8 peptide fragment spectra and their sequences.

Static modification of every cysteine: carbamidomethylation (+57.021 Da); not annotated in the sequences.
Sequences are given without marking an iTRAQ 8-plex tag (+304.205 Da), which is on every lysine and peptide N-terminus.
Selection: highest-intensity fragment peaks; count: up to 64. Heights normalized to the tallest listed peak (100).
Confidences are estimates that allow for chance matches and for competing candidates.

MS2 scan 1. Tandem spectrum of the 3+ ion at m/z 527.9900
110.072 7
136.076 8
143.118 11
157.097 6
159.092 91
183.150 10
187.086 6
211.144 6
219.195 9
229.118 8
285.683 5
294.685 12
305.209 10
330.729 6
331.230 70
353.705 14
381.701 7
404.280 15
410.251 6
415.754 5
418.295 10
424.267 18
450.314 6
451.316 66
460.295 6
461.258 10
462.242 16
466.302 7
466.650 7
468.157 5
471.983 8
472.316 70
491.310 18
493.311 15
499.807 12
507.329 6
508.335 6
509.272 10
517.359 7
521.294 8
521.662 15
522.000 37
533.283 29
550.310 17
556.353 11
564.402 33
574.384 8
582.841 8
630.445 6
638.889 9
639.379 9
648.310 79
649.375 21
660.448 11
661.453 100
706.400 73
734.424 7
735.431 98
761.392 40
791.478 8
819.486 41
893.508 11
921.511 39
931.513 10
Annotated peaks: y1 at 451.316, y2 at 564.402, y3 at 661.453, y3++ at 331.230, y4++ at 424.267, b1 at 404.280, b2 at 491.310, b4 at 735.431, b5 at 921.511, y4-NH3++ at 415.754, precursor++ at 791.478, internal-PI-CO at 183.150, internal-PI at 211.144, imm W at 159.092, intact tag at 305.209
Proposed peptides: {"VSPFWPIK": "firm, 99%"}
Theoretical neutral mass: 1580.9540 Da | Precursor error: -3.7 ppm | Share of listed intensity explained: 44% | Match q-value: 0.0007 | Source protein: Lipocalin/cytosolic fatty-acid binding domain-containing protein (PTTT1_LOCUS6390, A0A8J9WZG1)

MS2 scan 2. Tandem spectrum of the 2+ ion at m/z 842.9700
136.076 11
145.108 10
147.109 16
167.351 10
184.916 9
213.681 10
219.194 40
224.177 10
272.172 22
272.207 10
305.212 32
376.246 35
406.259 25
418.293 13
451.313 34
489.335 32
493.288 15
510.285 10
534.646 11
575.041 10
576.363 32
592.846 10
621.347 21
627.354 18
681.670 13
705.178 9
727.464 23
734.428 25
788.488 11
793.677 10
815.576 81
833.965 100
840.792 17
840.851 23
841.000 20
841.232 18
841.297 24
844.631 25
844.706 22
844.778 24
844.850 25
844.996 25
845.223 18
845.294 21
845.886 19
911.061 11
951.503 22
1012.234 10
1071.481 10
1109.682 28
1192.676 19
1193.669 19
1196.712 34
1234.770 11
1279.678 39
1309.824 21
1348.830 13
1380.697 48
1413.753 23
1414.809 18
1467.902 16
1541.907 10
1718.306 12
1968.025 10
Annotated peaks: y2 at 272.172, y8 at 951.503, y12 at 1279.678, b1 at 406.259, b2 at 493.288, b4 at 621.347, b5 at 734.428, b11 at 1413.753, precursor-H2O++ at 833.965, imm Y at 136.076, intact tag at 305.212
Proposed peptides: {"TSGALGFAQYLPR": "good, 90%"}
Theoretical neutral mass: 1683.9251 Da | Precursor error: +0.2 ppm | Share of listed intensity explained: 24% | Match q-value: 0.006 | Source protein: AAA+ ATPase domain-containing protein (PTTT1_LOCUS34462, A0A8J9SAK7)

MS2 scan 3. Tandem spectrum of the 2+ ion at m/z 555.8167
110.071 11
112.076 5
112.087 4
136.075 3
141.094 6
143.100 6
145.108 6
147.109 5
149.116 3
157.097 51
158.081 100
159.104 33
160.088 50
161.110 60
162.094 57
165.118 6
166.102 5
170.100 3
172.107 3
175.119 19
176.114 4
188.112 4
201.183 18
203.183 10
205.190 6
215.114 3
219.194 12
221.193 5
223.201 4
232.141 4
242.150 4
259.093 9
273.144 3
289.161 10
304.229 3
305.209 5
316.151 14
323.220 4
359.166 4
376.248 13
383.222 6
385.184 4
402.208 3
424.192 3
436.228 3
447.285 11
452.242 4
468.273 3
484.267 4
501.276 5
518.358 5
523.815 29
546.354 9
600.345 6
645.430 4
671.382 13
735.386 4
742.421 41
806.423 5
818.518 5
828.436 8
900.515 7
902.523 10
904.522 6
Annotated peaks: y1 at 175.119, y2 at 232.141, y7 at 735.386, b1 at 376.248, b2 at 447.285, b3 at 546.354, b4 at 645.430, y2-NH3 at 215.114, y4-CH4SO at 402.208, y5-CH4SO at 501.276, y6-CH4SO at 600.345, y7-CH4SO at 671.382, a3 at 518.358, precursor-CH4SO++ at 523.815, imm R-NH3 at 112.087
Proposed peptides: {"AAVVSM[+15.9949]GR": "good, 90%"}
Theoretical neutral mass: 1109.6170 Da | Precursor error: +1.7 ppm | Share of listed intensity explained: 17% | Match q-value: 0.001 | Source protein: Beta-adaptin appendage C-terminal subdomain domain-containing protein (AP4beta, B7G374)

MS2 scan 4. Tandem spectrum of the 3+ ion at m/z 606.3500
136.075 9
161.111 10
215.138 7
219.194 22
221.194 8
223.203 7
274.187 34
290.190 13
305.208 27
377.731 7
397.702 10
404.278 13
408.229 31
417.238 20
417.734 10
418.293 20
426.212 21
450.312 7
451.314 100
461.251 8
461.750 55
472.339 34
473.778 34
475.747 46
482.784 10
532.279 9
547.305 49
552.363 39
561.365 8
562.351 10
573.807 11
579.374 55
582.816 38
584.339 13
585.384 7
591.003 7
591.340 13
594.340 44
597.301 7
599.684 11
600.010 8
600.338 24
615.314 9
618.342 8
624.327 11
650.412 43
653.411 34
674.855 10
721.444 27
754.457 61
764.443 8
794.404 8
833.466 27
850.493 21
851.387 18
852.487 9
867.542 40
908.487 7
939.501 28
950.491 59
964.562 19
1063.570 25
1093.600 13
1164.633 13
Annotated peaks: y1 at 451.314, y2 at 552.363, y3 at 653.411, y4 at 754.457, y4++ at 377.731, y5 at 867.542, b1 at 418.293, b4 at 794.404, b6 at 950.491, b7 at 1063.570, b8 at 1164.633, precursor-H2O+++ at 600.338
Proposed peptides: {"LNDM[+15.9949]GVITTTK": "firm, 99%"}
Theoretical neutral mass: 1816.0226 Da | Precursor error: +3.1 ppm | Share of listed intensity explained: 30% | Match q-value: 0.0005 | Source protein: U3 small nucleolar ribonucleoprotein protein IMP3 (PTTT1_LOCUS30754, A0A8J9X4X4)

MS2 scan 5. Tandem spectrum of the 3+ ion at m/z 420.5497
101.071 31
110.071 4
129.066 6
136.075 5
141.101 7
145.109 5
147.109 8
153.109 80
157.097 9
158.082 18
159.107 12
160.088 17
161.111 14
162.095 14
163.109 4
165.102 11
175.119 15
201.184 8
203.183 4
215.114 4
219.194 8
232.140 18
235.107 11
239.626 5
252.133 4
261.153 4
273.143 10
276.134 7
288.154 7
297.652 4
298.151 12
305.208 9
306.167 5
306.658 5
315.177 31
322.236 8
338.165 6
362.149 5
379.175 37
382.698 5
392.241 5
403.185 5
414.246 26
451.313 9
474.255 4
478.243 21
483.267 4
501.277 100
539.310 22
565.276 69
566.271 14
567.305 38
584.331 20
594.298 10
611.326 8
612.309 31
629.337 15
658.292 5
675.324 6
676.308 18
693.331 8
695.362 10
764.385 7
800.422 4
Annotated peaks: y1 at 175.119, y2 at 232.140, y3 at 379.175, y4 at 478.243, y4++ at 239.626, y5 at 565.276, y6 at 693.331, b2 at 567.305, b3 at 695.362, y2-NH3 at 215.114, y3-CH4SO at 315.177, y3-NH3 at 362.149, y4-CH4SO at 414.246, y5-CH4SO at 501.277, y6-CH4SO at 629.337, y6-H2O at 675.324, y6-NH3 at 676.308, y6-H2O++ at 338.165, b4-H2O at 764.385, a1 at 392.241, a2 at 539.310, imm Q at 101.071
Proposed peptides: {"DFQSVM[+15.9949]GR": "firm, 99%"}
Theoretical neutral mass: 1258.6283 Da | Precursor error: -0.8 ppm | Share of listed intensity explained: 53% | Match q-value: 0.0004 | Source protein: tryptophan synthase (PTTT1_LOCUS4476, A0A8J9X0N1)

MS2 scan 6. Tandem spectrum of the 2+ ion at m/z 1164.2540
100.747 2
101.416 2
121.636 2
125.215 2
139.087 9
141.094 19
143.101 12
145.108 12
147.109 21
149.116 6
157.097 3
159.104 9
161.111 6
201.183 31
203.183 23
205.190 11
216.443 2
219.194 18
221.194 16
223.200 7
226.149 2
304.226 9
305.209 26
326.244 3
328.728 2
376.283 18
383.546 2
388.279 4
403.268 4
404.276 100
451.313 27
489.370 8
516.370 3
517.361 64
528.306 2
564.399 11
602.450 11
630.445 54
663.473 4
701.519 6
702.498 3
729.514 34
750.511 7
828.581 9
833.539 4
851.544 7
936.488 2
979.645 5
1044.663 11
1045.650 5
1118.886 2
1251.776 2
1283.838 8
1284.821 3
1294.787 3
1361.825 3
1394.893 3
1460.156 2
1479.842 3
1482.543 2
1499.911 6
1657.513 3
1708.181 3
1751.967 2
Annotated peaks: y1 at 451.313, y2 at 564.399, y3 at 663.473, y4 at 750.511, y5 at 851.544, y6 at 1283.838, y8 at 1499.911, b1 at 404.276, b2 at 517.361, b3 at 630.445, b4 at 729.514, b5 at 828.581, b7 at 1044.663, y5-H2O at 833.539, a1 at 376.283, a2 at 489.370, a3 at 602.450, a4 at 701.519, internal-LLV at 326.244, intact tag at 305.209
Proposed peptides: {"VLLVVTDKTSVLK": "firm, 99%"}
Theoretical neutral mass: 2326.4967 Da | Precursor error: -1.4 ppm | Share of listed intensity explained: 59% | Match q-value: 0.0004 | Source protein: Large ribosomal subunit protein uL4c (rpl4, A0T0H9)

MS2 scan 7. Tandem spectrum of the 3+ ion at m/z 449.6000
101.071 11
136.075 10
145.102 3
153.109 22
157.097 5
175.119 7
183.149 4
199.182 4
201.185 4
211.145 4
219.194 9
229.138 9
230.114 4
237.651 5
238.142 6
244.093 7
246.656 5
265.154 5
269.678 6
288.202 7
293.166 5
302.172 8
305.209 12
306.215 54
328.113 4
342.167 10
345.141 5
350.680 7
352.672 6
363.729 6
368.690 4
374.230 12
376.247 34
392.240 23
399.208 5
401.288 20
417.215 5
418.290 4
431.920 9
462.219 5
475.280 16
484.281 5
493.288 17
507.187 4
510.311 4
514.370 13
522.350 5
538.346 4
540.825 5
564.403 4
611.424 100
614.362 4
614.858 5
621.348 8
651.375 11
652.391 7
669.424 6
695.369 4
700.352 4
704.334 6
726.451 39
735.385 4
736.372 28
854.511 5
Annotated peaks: y1 at 175.119, y2 at 288.202, y3 at 401.288, y4 at 514.370, y5 at 611.424, y5++ at 306.215, y6 at 726.451, y6++ at 363.729, y7 at 854.511, b1 at 392.240, b2 at 493.288, b3 at 621.348, b4 at 736.372, b2-H2O at 475.280, internal-PL-CO at 183.149, internal-PL at 211.145, internal-TQ at 230.114, internal-QD at 244.093, internal-TQD at 345.141, imm Q at 101.071
Proposed peptides: {"STQDPLLIR": "firm, 99%"}
Theoretical neutral mass: 1345.7872 Da | Precursor error: -6.7 ppm | Share of listed intensity explained: 55% | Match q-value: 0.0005 | Source protein: Uroporphyrinogen decarboxylase (URO-D) domain-containing protein (PTTT1_LOCUS46382, A0A8J9SEX5)

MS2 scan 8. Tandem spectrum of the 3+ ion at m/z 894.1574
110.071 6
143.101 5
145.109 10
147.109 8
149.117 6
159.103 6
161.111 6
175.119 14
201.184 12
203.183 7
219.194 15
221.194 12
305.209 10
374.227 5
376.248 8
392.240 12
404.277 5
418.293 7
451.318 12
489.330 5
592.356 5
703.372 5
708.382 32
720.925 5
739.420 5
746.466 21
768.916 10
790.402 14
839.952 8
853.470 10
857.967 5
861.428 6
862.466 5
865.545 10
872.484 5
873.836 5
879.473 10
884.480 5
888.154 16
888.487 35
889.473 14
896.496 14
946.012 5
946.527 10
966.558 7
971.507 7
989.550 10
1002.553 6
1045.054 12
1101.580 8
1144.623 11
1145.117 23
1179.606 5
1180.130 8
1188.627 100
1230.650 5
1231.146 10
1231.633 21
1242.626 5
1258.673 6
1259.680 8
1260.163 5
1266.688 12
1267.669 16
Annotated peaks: y1 at 175.119, y7 at 703.372, y8 at 790.402, y9 at 889.473, y10 at 1002.553, y12 at 1144.623, y13 at 1259.680, y14++ at 708.382, y17++ at 857.967, y19++ at 971.507, y20++ at 1045.054, y21++ at 1101.580, y22++ at 1145.117, b1 at 392.240, b3 at 592.356, b4 at 739.420, b5 at 853.470, b6 at 966.558, b11++ at 768.916, b13++ at 839.952, b14++ at 896.496, b16++ at 989.550, y13-NH3 at 1242.626, precursor-H2O+++ at 888.154, precursor-NH3+++ at 888.487, intact tag at 305.209
Proposed peptides: {"SSLFNILADRDAAIVSPTAGTTR": "firm, 99%"}
Theoretical neutral mass: 2679.4498 Da | Precursor error: +0.2 ppm | Share of listed intensity explained: 43% | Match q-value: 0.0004 | Source protein: TrmE-type G domain-containing protein (PHATRDRAFT_bd1812, B7S473)

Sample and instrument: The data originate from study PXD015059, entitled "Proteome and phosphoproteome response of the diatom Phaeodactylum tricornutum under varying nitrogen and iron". This one is from Phaeodactylum tricornutum. The diatom Phaeodactylum tricornutum was grown under varying iron levels over a diel cycle, or under short-term nitrogen changes with different nitrogen sources. The proteome and phosphoproteome were profiled with iTRAQ labelling to find phosphorylation changes tied to nutrient status. Digestion was done with trypsin. For these measurements the instrument was LTQ Orbitrap Velos.